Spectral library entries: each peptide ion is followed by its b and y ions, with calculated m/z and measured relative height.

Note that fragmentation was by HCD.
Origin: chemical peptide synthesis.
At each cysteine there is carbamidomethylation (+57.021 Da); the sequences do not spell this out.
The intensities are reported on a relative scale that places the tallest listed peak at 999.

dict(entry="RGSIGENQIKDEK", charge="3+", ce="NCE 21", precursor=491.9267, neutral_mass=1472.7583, mz=[147.1128,276.1554,300.6586,301.1619,316.6843,357.6801,380.7136,391.1823,414.2459,421.7094,437.7351,471.2674,478.2514,502.2564,519.2773,542.2989,599.8124,600.3100,630.8251,632.3614,659.3359,664.3337,842.4115,874.4629,955.4955], y=[25,406,4,3,6,10,5,12,12,27,62,16,7,4,31,5,999,605,3,22,4,48,16,3,12], label=["y1","y2","b6(2+)","b3","y5(2+)","b7(2+)","y6(2+)","y3","b4","b8(2+)","y7(2+)","b5","b9(2+)","y8(2+)","y4","b10(2+)","b11(2+)","b6","y11(2+)","y5","y12(2+)","b12(2+)","b8","y7","b9"])

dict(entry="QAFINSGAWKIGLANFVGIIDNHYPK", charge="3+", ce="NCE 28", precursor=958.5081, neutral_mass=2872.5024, mz=[147.1128,200.1030,244.1656,347.1714,407.2289,460.2554,500.2665,544.2878,658.3307,661.3304,718.3519,773.3577,786.4201,789.3890,885.9805,886.4418,999.5258,1043.0676,1056.5472,1107.0969,1150.6129,1155.6157,1165.6183,1207.6344,1216.6473,1264.1764,1302.6841,1337.7107,1416.7271,1487.7642,1657.8696], y=[135,360,308,647,178,131,87,175,224,85,85,226,108,136,104,403,213,111,999,74,161,433,100,227,139,92,140,87,140,96,124], label=["y1","b2","y2","b3","y3","b4","y8(2+)","y4","y5","b6","b7","y6","b15(2+)","b8","y16(2+)","y7","y8","y18(2+)","y9","y20(2+)","y21(2+)","y10","b22(2+)","y22(2+)","b11","y23(2+)","y11","y24(2+)","y12","y13","y15"])

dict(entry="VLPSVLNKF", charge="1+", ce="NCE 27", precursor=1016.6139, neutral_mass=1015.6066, mz=[213.1598,294.1812,397.2445,408.2242,496.3130,521.3082,609.3970,620.3766,707.4086,723.4399,804.4614,851.5349,917.5455], y=[30,48,195,155,150,190,182,61,30,110,999,113,61], label=["b2","y2","b4","y3","b5","y4","b6","y5","y6","b7","y7","b8","y8"])

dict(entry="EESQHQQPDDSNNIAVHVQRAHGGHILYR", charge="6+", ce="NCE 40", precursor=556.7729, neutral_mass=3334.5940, mz=[175.1190,259.0925,282.6788,338.1823,351.2083,379.7190,408.2298,434.1832,436.5742,451.2664,469.5970,476.7592,512.2778,515.2833,548.3061,564.3504,571.9851,590.3283,609.6798,654.3576,701.4093,703.8918,739.3005,758.4308,772.4213,815.4523,821.9555,857.4741,867.3591,914.0161,952.5112,971.0375,1023.5483], y=[585,81,23,205,154,29,148,21,13,471,76,258,25,999,181,291,240,110,56,459,72,894,115,79,671,272,240,385,74,63,112,33,86], label=["y1","b2","y4(2+)","y2","y5(2+)","y6(2+)","y7(2+)","b7(2+)","y11(3+)","y3","y12(3+)","y8(2+)","y9(2+)","y13(3+)","y14(3+)","y4","y15(3+)","y10(2+)","y16(3+)","y11(2+)","y5","y12(2+)","b6","y6","y13(2+)","y7","y14(2+)","y15(2+)","b7","y16(2+)","y8","y17(2+)","y9"])

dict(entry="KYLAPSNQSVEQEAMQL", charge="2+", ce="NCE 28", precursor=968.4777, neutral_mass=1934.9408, mz=[260.1605,391.2010,405.2496,476.2867,737.8622,773.3808,902.9304,1088.5735,1217.6161,1345.6747,1460.6686,1474.7173], y=[618,396,250,999,542,359,161,381,222,123,138,99], label=["y2","y3","b3","b4","b13(2+)","b14(2+)","b16(2+)","b10","b11","b12","y13","b13"])

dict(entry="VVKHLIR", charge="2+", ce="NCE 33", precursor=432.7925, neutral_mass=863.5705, mz=[175.1190,199.1441,269.6766,288.2030,327.2391,333.7241,383.2583,401.2871,538.3460,577.3820,666.4410,690.4661,765.5094], y=[162,93,380,66,4,354,226,264,999,20,820,12,118], label=["y1","b2","y4(2+)","y2","b3","y5(2+)","y6(2+)","y3","y4","b5","y5","b6","y6"])